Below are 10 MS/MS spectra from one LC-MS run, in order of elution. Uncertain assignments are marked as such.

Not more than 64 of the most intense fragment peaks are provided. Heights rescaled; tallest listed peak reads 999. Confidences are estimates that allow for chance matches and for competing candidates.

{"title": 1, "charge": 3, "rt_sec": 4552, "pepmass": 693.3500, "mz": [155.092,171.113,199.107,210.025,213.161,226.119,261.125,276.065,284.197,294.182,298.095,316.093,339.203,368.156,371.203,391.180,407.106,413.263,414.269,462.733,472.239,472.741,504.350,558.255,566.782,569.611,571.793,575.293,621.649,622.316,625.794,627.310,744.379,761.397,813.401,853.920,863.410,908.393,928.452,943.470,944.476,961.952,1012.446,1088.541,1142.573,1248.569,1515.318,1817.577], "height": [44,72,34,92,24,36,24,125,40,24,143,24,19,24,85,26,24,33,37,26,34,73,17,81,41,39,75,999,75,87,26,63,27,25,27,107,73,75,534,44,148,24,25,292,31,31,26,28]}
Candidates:
- VDRPPTFDPQYGFERPR at M+1 (confidence 90%)
Molecular formula: C94H137N27O27; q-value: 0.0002; Measured neutral mass: 2077.028 Da (M+1 peak)
Identified fragments: 171.11 [int. PT-CO], 199.11 [int. PT], 226.12 [b4-NH3++], 371.20 [b3], 462.73 [y7++], 558.26 [int. PPTFD], 566.78 [y9-NH3++], 569.61 [y14+++], 575.29 [y9++], 621.65 [y15+++], 744.38 [y6-NH3], 761.40 [y6], 853.92 [y14++], 928.45 [b8]

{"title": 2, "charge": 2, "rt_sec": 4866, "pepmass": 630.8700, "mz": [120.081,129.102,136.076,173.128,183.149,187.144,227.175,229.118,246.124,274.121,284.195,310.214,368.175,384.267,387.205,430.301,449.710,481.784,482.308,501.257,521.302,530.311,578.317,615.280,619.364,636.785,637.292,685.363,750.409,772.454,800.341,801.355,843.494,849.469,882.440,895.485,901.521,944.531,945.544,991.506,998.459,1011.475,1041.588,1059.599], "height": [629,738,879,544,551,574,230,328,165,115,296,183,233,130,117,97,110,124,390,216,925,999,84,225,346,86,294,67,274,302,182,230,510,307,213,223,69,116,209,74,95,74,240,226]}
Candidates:
- SLPIVMHPLPR at M+1 (confidence 99%)
Molecular formula: C58H98N16O13S; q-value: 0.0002; Measured neutral mass: 1259.725 Da (M+1 peak)
Identified fragments: 173.13 [a2], 310.21 [int. PIV], 368.18 [int. VMH], 481.78 [y8++], 482.31 [y4], 530.31 [y9++], 619.36 [y5], 750.41 [y6], 849.47 [y7], 945.54 [y8-NH3], 1059.60 [y9]

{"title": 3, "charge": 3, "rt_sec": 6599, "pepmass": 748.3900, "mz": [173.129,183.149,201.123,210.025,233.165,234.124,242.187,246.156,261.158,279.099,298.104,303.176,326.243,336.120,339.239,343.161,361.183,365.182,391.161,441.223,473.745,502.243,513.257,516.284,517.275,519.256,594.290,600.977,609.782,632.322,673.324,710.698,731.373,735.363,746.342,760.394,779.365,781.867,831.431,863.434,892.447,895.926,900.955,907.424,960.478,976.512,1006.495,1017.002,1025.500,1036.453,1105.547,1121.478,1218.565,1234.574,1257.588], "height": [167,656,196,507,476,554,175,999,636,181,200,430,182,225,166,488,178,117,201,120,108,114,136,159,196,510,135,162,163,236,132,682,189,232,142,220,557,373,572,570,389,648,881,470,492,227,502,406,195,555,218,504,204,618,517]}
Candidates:
- LPLKLDAFGFDGHAQISEQR at M+1 (confidence 90%)
Molecular formula: C101H156N28O30; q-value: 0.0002; Measured neutral mass: 2242.148 Da (M+1 peak)
Identified fragments: 183.15 [a2], 303.18 [y2], 339.24 [int. PLK], 391.16 [int. DAFG], 513.26 [y9++], 519.26 [y4], 746.34 [y13++], 760.39 [y6], 781.87 [y14++], 831.43 [y7], 895.93 [y16++], 1025.50 [y9]

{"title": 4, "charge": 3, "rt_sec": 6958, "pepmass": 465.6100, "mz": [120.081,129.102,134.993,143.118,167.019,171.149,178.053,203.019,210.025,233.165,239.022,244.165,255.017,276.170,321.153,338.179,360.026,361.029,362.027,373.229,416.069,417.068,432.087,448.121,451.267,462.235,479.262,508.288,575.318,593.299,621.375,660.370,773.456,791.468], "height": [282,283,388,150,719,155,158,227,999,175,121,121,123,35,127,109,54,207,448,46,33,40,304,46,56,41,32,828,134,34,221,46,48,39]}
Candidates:
- VVKFEGLLGLYR at M+1 (confidence 99%)
Molecular formula: C67H108N16O16; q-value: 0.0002; Measured neutral mass: 1393.808 Da (M+1 peak)
Identified fragments: 120.08 [immonium F], 171.15 [a2], 321.15 [y2-NH3], 338.18 [y2], 451.27 [y3], 462.24 [int. KFEG], 508.29 [y4], 621.38 [y5], 660.37 [b6], 773.46 [b7], 791.47 [y7]

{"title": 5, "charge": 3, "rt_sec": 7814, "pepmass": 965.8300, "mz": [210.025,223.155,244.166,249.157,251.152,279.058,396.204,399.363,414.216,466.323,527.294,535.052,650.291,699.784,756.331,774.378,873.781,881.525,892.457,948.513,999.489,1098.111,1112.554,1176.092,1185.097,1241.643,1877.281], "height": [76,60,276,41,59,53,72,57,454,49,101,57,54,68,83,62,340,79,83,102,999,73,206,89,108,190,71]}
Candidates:
- YIHLQLIDIQ(+0.98)YSASHIPQSEQWPK (confidence 70%)
- YIHLQ(+0.98)LIDIQYSASHIPQSEQWPK (confidence 5%)
- YIHLQLIDIQYSASHIPQSEQWPK at M+1 (confidence 5%)
Measured neutral mass: 2894.468 Da
Identified fragments (first sequence): 223.16 [int. IH-CO], 244.17 [y2], 249.16 [a2], 251.15 [int. IH], 396.20 [b3-H2O], 414.22 [b3], 527.29 [b4], 756.33 [int. PQSEQW], 774.38 [y6], 873.78 [y22+++], 881.53 [b7], 892.46 [b15++], 999.49 [y8], 1176.09 [y20-H2O++], 1185.10 [y20++], 1241.64 [y21++]

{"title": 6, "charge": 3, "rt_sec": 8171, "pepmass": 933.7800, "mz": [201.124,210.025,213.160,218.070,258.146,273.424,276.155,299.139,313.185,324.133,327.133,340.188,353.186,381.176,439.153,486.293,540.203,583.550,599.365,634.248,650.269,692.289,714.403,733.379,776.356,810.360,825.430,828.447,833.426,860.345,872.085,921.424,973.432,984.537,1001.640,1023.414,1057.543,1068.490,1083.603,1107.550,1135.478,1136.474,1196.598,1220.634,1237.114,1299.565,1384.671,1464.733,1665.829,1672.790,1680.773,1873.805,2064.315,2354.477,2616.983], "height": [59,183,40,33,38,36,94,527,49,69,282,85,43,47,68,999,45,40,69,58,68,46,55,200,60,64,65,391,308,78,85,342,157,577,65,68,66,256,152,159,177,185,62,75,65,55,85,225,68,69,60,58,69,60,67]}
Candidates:
- YYLTDDDHLYLSSEVGVNDIPIEK at M+1 (confidence 90%)
Molecular formula: C126H188N28O44; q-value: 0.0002; Measured neutral mass: 2798.318 Da (M+1 peak)
Identified fragments: 201.12 [int. LS], 258.15 [y2-H2O], 276.16 [y2], 299.14 [a2], 327.13 [b2], 340.19 [int. PIE], 486.29 [y4], 714.40 [y6], 828.45 [y7], 984.54 [y9], 1023.41 [b8], 1083.60 [y10], 1136.47 [b9], 1299.57 [b10]

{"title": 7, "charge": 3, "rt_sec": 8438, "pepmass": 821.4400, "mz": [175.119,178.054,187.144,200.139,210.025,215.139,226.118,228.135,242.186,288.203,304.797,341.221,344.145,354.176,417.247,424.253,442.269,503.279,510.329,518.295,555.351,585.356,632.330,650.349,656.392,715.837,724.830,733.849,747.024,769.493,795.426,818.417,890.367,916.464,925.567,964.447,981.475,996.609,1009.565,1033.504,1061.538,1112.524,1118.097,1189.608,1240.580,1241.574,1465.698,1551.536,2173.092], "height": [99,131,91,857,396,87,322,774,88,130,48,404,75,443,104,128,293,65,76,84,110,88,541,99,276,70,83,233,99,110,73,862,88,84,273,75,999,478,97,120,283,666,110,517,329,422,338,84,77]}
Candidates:
- NLITLKLEAPQQMYWNTELR at M+1 (confidence 50%)
- NLITLKLEAPQ(+0.98)QMYWNTELR (confidence 40%)
- NLITLKLEAPQQ(+0.98)MYWNTELR (confidence 10%)
Deamidation and a 13C precursor both add about 1 Da.
Measured neutral mass: 2461.298 Da (M+1 peak)
Identified fragments (first sequence): 175.12 [y1], 187.14 [int. IT-CO], 200.14 [a2], 215.14 [int. IT], 226.12 [int. PQ], 228.14 [b2], 242.19 [int. LK], 288.20 [y2], 341.22 [b3], 354.18 [int. PQQ], 417.25 [y3], 424.25 [b4-H2O], 442.27 [b4], 518.30 [y4], 555.35 [b5], 632.33 [y5], 724.83 [y11-NH3++], 818.42 [y6], 925.57 [b8], 964.45 [y7-NH3], 981.48 [y7], 996.61 [b9], 1112.52 [y8], 1240.58 [y9], 1241.57 [y9 isotope], 1465.70 [y11]

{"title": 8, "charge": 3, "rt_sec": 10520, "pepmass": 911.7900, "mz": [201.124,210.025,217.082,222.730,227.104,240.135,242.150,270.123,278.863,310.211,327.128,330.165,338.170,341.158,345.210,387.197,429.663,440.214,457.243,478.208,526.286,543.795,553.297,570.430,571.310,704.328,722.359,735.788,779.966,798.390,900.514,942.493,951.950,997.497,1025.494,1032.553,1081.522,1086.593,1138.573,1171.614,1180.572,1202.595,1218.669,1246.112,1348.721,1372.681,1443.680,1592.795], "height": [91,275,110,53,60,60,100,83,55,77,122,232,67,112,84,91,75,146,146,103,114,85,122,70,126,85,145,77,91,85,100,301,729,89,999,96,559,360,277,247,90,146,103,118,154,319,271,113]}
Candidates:
- AGLSELLFGC(+57.02)IQASDIDTRLDFYK at M+1 (confidence 65%)
- AGLSELLFGC(+57.02)IQ(+0.98)ASDIDTRLDFYK (confidence 25%)
Deamidation and a 13C precursor both add about 1 Da.
Measured neutral mass: 2732.348 Da (M+1 peak)
Identified fragments (first sequence): 242.15 [b3], 330.17 [int. LSE], 440.21 [b5-H2O], 457.24 [y3], 478.21 [int. LFGC(+57.02)], 553.30 [b6-H2O], 571.31 [b6], 722.36 [y12++], 942.49 [y7], 1081.52 [y18++], 1138.57 [b21++], 1202.60 [y20++], 1246.11 [y21++], 1372.68 [y11]

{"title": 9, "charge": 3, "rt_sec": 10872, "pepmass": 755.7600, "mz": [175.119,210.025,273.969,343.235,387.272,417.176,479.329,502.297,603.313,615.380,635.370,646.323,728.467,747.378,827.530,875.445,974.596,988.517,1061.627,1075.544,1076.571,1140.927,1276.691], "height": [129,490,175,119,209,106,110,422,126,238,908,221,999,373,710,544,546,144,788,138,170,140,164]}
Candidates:
- ARNYLEQLSQSFVLLDIVR at M+1 (confidence 95%)
Molecular formula: C102H166N28O30; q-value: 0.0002; Measured neutral mass: 2264.258 Da (M+1 peak)
Identified fragments: 175.12 [y1], 387.27 [y3], 502.30 [y4], 615.38 [y5], 728.47 [y6], 747.38 [b6], 827.53 [y7], 875.45 [b7], 974.60 [y8], 988.52 [b8], 1061.63 [y9], 1075.54 [b9]

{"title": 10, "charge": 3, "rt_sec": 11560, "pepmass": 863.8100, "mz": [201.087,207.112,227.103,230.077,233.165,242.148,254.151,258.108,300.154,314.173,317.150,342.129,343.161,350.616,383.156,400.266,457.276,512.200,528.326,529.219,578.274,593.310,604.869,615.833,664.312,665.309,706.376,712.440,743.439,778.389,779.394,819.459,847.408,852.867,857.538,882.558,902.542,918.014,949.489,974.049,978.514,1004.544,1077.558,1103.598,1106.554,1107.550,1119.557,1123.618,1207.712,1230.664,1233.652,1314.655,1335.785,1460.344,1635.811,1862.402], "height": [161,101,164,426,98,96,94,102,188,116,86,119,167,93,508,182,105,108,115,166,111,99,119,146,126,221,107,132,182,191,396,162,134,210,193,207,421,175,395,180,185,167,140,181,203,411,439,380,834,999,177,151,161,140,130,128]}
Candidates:
- NDIDALIEQLQQPLDAVLAQPKR at M+1 (confidence 90%)
Molecular formula: C113H190N32O37; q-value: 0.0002; Measured neutral mass: 2588.408 Da (M+1 peak)
Identified fragments: 230.08 [b2], 300.15 [int. IDA], 343.16 [b3], 400.27 [y3], 512.20 [b5-NH3], 528.33 [y4], 529.22 [b5], 712.44 [y6], 882.56 [y8], 974.05 [y17++], 1107.55 [b10-H2O], 1123.62 [y20++], 1207.71 [y11], 1335.79 [y12]

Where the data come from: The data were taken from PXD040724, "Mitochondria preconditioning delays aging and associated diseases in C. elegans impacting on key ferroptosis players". Sampled organism(s): Caenorhabditis elegans. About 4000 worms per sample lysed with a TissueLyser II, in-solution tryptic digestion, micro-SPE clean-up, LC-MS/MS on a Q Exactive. The sample: material: whole worms; extract: tryptic digest of worm lysate. The sample was digested using trypsin. MS instrument: Q Exactive.